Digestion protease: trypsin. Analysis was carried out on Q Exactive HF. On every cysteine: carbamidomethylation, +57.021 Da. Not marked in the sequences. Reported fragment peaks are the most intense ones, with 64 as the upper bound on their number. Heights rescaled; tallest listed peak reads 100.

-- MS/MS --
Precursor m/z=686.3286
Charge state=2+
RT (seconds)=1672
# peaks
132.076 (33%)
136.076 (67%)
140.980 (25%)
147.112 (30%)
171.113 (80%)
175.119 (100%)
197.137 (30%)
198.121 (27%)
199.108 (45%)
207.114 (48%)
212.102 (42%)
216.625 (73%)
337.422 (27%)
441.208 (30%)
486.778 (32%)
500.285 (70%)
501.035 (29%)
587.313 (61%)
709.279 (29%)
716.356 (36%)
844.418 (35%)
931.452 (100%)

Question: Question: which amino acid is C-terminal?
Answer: The residue is arginine (R).

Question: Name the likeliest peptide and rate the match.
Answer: TPNQSQESPLDR (99%)

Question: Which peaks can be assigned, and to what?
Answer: {"171.113": "a2", "175.119": "y1", "199.108": "b2", "212.102": "internal PN", "441.208": "b4", "500.285": "y4", "587.313": "y5", "716.356": "y6", "844.418": "y7", "931.452": "y8"}

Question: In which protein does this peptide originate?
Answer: MYB DNA-binding domain-containing protein (KXV57_003258, A0A9P8SXM4), residues 51 to 62.

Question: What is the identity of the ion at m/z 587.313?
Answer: The m/z 587.313 peak is y5, meaning the last 5 residues (SPLDR), charge 1+.